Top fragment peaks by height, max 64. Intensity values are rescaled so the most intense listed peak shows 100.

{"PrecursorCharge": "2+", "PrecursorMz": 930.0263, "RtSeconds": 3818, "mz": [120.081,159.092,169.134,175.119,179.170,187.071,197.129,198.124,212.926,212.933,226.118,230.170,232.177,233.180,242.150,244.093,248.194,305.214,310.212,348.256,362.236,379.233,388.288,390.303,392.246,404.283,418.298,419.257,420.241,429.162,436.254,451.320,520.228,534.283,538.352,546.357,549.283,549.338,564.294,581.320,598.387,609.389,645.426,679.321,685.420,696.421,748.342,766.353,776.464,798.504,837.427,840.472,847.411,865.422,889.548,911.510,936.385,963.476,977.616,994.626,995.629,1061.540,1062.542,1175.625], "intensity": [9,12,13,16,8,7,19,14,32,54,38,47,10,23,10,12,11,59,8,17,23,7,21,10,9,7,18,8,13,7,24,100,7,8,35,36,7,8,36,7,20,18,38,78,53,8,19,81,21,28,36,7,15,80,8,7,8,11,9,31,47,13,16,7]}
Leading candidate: (tmtpro)-GSDDSVPVISFK(tmtpro) [near certain]
Mods: a TMTpro tag on the N-terminus and a TMTpro tag on K12
Chemical formula: C71[13C]14H137N15[15N]4O26
Theoretical neutral mass: 1858.0333 Da
Mass error: +2.5 ppm
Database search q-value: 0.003
Species: Rattus norvegicus
Measured neutral mass: 1858.038 Da
Order not shown by the fragments: S2-D3, P7-V8
Interpreted peaks: y1 451.320 | y2 598.387 | y3 685.420 | y4 798.504 | y6 994.626 | b1 362.236 | b3 564.294 | b4 679.321 | b5 766.353 | b6 865.422 | b8 1061.540 | b5-18 748.342 | b6-18 847.411 | a6 837.427 | int VP-28 169.134 | int VP 197.129 | int PVI 310.212 | immonium F 120.081 | cleaved tag 305.214 | b8 13C 1062.542

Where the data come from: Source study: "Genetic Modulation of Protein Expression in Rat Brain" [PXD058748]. The sample was obtained from Rattus norvegicus. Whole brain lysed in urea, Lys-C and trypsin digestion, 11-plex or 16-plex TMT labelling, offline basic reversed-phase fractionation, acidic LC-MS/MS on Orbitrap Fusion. Protease for the digest: trypsin. Fragmentation: HCD; instrument: Orbitrap Fusion.